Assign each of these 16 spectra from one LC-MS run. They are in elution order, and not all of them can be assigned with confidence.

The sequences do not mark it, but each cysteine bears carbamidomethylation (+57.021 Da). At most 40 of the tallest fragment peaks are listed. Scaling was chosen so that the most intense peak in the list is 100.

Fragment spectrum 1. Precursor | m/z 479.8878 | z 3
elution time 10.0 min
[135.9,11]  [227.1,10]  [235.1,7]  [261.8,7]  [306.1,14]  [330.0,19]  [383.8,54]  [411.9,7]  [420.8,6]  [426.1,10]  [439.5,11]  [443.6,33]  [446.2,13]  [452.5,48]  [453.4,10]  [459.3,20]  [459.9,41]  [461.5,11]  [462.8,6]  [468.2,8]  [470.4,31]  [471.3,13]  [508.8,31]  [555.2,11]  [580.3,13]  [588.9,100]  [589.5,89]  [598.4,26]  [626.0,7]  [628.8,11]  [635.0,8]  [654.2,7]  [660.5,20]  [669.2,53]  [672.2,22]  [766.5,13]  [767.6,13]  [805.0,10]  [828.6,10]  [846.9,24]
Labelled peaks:
598.4 → y5
766.5 → y7
383.8 → y7²⁺
452.5 → y8²⁺
508.8 → y9²⁺
588.9 → y10²⁺
672.2 → b5
420.8 → b7²⁺
654.2 → b5-H2O
411.9 → b7-H2O²⁺
669.2 → y6 or y11²⁺
Call: TCCLHPANATHR
Probability correct: 99%

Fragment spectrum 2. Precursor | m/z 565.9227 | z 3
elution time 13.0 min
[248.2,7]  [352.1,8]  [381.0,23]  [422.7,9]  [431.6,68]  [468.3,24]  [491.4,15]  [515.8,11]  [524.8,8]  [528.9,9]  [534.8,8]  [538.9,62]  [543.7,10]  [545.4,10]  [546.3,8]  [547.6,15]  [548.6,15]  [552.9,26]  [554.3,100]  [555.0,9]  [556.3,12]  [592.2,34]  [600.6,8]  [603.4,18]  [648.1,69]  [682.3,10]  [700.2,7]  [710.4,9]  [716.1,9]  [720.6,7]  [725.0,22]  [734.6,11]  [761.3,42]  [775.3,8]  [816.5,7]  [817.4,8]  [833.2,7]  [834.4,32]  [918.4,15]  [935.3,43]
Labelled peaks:
248.2 → y2
491.4 → y4
592.2 → y5
834.4 → y7
935.3 → y8
468.3 → y8²⁺
524.8 → y9²⁺
710.4 → y12²⁺
648.1 → b5
761.3 → b6
431.6 → b7²⁺
552.9 → b9²⁺
603.4 → b10²⁺
725.0 → b12²⁺
817.4 → y7-NH3
918.4 → y8-NH3
515.8 → y9-H2O²⁺
422.7 → b7-H2O²⁺
543.7 → b9-H2O²⁺
775.3 → b13²⁺ or y13²⁺
Call: M[Oxidation]EENQITNQTNETK
Probability correct: 99%

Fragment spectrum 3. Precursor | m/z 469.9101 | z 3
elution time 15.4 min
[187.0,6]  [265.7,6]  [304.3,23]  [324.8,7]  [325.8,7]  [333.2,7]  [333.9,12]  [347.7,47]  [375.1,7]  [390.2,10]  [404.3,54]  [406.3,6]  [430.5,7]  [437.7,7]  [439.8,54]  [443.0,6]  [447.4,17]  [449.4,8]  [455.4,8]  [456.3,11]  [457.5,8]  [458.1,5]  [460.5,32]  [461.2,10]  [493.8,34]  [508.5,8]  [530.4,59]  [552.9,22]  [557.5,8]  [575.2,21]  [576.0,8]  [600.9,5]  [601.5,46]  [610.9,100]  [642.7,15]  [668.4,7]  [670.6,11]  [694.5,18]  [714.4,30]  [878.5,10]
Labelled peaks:
304.3 → y2
530.4 → y4
265.7 → y4²⁺
601.5 → y5
714.4 → y6
456.3 → b4
557.5 → b5
694.5 → b6
347.7 → b6²⁺
404.3 → b7²⁺
878.5 → b8
439.8 → b8²⁺
552.9 → b10²⁺
Call: RPAMTHLAPEER
Probability correct: 99%

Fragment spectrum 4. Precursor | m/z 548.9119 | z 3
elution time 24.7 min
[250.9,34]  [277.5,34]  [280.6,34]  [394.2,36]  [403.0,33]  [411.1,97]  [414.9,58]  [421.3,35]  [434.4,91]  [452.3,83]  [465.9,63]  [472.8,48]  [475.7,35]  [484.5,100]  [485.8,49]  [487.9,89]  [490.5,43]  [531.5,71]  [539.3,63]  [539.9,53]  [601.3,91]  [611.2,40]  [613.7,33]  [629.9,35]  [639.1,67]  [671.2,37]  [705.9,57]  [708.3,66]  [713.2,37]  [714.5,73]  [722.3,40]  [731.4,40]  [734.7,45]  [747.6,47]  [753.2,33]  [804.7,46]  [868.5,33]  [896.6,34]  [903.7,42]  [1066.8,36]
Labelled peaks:
414.9 → b4
531.5 → y8²⁺ or b10²⁺
Call: LVDSAPDSEFYCNK
Probability correct: 90%

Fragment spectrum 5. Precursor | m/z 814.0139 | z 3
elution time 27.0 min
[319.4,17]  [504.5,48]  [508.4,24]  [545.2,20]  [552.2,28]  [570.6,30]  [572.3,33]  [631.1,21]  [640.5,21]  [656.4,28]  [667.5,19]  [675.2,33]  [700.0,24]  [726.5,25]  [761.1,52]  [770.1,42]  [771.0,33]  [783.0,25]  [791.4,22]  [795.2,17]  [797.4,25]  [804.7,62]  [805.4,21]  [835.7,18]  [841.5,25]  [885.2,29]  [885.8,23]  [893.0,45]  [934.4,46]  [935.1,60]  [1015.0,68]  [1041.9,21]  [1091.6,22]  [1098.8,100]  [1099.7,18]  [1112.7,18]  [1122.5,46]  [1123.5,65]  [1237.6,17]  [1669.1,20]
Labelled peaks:
572.3 → y5
770.1 → y7
841.5 → y8
545.2 → y10²⁺
893.0 → y16²⁺
1041.9 → y19²⁺
656.4 → b6
885.2 → b16²⁺
935.1 → b17²⁺
1015.0 → b18²⁺
1098.8 → b20²⁺
791.4 → b14-H2O²⁺
835.7 → y15²⁺ or b15²⁺
Call: MQVSPLDCM[Oxidation]GCGSCAVVCPAPK
Probability correct: 90%

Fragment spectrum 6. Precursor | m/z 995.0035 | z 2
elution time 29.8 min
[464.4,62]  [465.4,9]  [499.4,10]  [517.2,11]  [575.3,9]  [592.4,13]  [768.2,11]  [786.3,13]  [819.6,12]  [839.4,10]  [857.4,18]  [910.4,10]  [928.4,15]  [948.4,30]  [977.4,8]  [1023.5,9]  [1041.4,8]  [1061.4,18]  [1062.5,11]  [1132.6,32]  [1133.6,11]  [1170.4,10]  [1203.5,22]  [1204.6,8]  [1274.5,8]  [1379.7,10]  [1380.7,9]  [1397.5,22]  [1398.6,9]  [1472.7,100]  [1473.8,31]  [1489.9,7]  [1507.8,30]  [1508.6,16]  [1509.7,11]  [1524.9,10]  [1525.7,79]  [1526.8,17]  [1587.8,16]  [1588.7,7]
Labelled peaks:
464.4 → y4
592.4 → y5
819.6 → y7
948.4 → y8
1061.4 → y9
1132.6 → y10
1203.5 → y11
1472.7 → y14
1587.8 → y15
517.2 → b6
786.3 → b9
857.4 → b10
928.4 → b11
1041.4 → b12
1397.5 → b15
1525.7 → b16
575.3 → y5-NH3
839.4 → b10-H2O
910.4 → b11-H2O
1023.5 → b12-H2O
1379.7 → b15-H2O
1507.8 → b16-H2O
465.4 → y4 M+1
1062.5 → y9 M+1
1133.6 → y10 M+1
1204.6 → y11 M+1
1380.7 → b15-H2O M+1
1398.6 → b15 M+1
1473.8 → y14 M+1
1508.6 → b16-H2O M+1
1526.8 → b16 M+1
1588.7 → y15 M+1
Call: GTTAADPTAAAIENIQPGYK
Probability correct: 99%

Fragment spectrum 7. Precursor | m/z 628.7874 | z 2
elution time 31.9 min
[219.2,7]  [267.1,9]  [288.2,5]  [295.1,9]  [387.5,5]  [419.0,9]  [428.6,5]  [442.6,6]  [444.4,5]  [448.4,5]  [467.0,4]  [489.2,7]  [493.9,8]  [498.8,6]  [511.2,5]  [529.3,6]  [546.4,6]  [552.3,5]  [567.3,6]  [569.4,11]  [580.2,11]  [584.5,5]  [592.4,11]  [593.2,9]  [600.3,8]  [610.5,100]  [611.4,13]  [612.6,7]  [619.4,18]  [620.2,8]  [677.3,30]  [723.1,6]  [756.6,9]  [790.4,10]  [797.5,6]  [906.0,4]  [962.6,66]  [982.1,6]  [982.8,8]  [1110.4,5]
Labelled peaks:
489.2 → y4
546.4 → y5
677.3 → y6
790.4 → y7
962.6 → y9
295.1 → b2
580.2 → b5
1110.4 → b10
529.3 → y5-NH3
267.1 → a2
552.3 → a5
Call: YMGDIMGDINK
Probability correct: 50%
Next best: YMGDIMGDLNK (50%)

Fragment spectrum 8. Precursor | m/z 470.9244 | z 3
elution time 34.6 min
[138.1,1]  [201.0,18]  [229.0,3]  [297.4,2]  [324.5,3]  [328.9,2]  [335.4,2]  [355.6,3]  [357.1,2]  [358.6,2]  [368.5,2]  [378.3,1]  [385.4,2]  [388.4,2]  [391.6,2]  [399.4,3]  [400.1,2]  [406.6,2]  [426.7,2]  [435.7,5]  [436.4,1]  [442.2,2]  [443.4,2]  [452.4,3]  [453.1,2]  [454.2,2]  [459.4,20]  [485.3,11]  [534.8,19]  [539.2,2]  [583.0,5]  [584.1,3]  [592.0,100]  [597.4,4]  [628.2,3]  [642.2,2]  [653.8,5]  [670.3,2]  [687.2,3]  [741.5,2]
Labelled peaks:
628.2 → y6
741.5 → y7
534.8 → y10²⁺
592.0 → y11²⁺
229.0 → b2
435.7 → b8²⁺
201.0 → a2
485.3 → y9²⁺ or b9²⁺
Call: DLNVDLLSVSAHK
Probability correct: 99%

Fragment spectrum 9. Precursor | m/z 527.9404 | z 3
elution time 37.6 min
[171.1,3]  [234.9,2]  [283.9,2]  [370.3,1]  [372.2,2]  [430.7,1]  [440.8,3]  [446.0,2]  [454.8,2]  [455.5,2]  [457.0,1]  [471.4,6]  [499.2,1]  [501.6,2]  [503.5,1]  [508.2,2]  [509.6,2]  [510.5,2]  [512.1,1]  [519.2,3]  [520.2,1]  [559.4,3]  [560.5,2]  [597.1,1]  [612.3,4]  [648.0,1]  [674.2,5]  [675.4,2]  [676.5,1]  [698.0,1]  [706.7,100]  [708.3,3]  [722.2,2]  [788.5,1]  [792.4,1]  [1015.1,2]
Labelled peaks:
559.4 → y5
674.2 → y6
508.2 → y9²⁺
706.7 → y12²⁺
471.4 → y12³⁺
171.1 → b2
675.4 → y6 M+1
Call: GIPHYPGWDLDAIK
Probability correct: 90%

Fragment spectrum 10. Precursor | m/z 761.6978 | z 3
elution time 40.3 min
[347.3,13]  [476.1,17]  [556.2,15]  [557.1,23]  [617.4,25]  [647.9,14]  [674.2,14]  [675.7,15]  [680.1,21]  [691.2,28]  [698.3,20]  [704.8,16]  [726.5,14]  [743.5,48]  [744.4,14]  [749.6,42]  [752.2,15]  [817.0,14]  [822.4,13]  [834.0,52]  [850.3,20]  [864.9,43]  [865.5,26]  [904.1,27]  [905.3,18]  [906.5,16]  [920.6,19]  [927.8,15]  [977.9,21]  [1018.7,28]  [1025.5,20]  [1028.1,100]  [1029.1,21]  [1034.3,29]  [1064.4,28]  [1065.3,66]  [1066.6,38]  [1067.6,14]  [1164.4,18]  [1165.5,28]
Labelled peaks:
476.1 → y4
691.2 → y6
822.4 → y7
647.9 → y12²⁺
698.3 → y13²⁺
834.0 → y16²⁺
1028.1 → y20²⁺
617.4 → b6
674.2 → b7 or y6-NH3
Call: DISSTIGTLTGSAQEMSQSQNK
Probability correct: 90%

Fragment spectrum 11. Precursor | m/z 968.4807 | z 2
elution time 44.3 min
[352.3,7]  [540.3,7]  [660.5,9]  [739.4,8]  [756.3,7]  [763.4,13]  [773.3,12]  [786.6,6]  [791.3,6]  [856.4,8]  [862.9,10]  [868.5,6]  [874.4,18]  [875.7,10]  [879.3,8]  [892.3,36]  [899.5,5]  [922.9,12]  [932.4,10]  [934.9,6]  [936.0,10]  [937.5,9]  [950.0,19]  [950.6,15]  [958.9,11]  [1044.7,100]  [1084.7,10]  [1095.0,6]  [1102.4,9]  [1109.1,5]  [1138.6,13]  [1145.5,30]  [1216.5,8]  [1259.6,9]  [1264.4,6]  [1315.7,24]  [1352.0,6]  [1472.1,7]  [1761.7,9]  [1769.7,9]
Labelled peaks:
763.4 → y7
1044.7 → y10
1145.5 → y11
1315.7 → y13
875.7 → y17²⁺
791.3 → b8
892.3 → b9
1102.4 → b11
1761.7 → b18
773.3 → b8-H2O
874.4 → b9-H2O
Call: SVDTSMGLTPLAGLEMGTR
Probability correct: 90%

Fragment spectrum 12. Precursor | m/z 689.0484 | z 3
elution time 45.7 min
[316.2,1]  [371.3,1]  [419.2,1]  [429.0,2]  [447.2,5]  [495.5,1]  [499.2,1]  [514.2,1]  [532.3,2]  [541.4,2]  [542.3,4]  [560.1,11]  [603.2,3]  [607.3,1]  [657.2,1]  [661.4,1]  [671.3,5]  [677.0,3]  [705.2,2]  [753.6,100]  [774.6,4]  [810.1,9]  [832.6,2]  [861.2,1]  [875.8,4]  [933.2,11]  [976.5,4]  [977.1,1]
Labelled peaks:
603.2 → y12²⁺
753.6 → y15²⁺
810.1 → y16²⁺
875.8 → y17²⁺
933.2 → y18²⁺
447.2 → b4
560.1 → b5
429.0 → b4-H2O
542.3 → b5-H2O
532.3 → a5
Call: ISDMLPGFPLVLHGASSVPK
Probability correct: 90%

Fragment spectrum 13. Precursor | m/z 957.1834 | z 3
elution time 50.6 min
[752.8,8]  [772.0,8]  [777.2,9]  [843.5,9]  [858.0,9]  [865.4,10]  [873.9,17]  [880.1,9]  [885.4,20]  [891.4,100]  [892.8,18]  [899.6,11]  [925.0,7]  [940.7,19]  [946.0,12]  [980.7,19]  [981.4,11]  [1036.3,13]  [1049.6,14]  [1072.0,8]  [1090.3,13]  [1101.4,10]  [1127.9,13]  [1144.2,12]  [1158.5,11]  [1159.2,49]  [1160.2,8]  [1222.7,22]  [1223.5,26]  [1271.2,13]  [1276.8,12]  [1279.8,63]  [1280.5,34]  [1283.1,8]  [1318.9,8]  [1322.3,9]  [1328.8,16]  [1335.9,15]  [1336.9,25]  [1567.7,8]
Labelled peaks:
1276.8 → y12
752.8 → y14²⁺
980.7 → y18²⁺
1101.4 → y20²⁺
1158.5 → y21²⁺
1222.7 → y22²⁺
1279.8 → y23²⁺
891.4 → y24³⁺
873.9 → y16²⁺ or b16-H2O²⁺
Call: VVLNQDLQTLQIIDNGIGMTADEIKK
Probability correct: 90%

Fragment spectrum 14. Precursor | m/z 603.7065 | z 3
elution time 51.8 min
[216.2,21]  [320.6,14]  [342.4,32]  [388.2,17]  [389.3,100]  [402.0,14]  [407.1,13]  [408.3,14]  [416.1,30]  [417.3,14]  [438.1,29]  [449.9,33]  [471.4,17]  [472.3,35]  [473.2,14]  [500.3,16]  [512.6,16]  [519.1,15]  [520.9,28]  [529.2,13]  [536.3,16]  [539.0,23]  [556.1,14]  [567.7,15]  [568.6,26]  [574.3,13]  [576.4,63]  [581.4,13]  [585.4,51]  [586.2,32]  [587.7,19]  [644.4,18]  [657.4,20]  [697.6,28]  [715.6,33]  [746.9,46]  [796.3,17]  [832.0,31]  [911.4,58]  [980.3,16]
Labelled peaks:
416.1 → y4
529.2 → y5
657.4 → y6
449.9 → y8²⁺
644.4 → b6
715.6 → b7
407.1 → b8²⁺
911.4 → b9
697.6 → b13²⁺
746.9 → b14²⁺
796.3 → b15²⁺
832.0 → b16²⁺
Call: ILGFVNAPVLQQLVVAK
Probability correct: 90%

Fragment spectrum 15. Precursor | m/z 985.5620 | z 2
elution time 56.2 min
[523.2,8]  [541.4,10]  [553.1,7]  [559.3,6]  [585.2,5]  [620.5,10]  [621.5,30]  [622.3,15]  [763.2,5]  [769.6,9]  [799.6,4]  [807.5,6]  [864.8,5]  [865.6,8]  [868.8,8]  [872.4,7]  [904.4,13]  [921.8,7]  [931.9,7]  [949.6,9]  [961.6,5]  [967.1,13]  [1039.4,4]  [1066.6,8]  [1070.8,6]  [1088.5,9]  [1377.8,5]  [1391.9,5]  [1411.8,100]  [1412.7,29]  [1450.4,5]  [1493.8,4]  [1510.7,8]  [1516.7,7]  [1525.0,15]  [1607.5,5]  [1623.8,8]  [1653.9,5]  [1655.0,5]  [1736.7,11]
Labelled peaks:
904.4 → y8
1088.5 → y10
1411.8 → y13
1525.0 → y14
1653.9 → y15
559.3 → b5
1066.6 → b10
1510.7 → b14
1623.8 → b15
1412.7 → y13 M+1
1655.0 → y15 M+1
Call: NTTELPIILAEDSILLSK
Probability correct: 99%

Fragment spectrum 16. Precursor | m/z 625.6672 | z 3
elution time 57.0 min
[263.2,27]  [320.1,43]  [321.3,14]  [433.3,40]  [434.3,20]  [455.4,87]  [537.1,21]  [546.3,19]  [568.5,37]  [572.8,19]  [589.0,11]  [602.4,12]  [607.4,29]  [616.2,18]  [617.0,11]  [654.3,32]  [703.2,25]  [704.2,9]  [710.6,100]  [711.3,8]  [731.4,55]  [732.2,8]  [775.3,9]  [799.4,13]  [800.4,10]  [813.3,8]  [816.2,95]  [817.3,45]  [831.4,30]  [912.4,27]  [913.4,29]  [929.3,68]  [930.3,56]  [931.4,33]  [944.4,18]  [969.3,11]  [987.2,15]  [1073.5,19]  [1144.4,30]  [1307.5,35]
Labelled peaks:
455.4 → y4
568.5 → y5
731.4 → y6
831.4 → b7
944.4 → b8
1073.5 → b9
537.1 → b9²⁺
1144.4 → b10
572.8 → b10²⁺
1307.5 → b11
654.3 → b11²⁺
710.6 → b12²⁺
816.2 → b14²⁺
813.3 → b7-H2O
732.2 → y6 M+1
Call: IVDLFNEIEAYIPNPK
Probability correct: 90%

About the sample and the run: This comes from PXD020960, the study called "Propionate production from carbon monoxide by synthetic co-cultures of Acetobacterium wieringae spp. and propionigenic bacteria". Organisms in this study: Acetobacterium wieringae and Anaerotignum neopropionicum DSM 3847. Recorded for this sample: strain: Acetobacterium wieringae strain JM + Anaerotignum neopropionicum DSM 3847; material: cell pellet; treatment: carbon monoxide with 20 mM acetate; medium: basal medium with 1 mM formate, 0.1 g/L yeast extract, 20 mM acetate, CO/N2/CO2 (50:30:20) headspace; time: day 15; extract: SDS lysate, in-gel trypsin digest; fraction: gel slice 1. The digest was prepared with trypsin. Spectra from LTQ Orbitrap, fragmentation method CID. The fragment scans are low resolution (about ±0.5 m/z).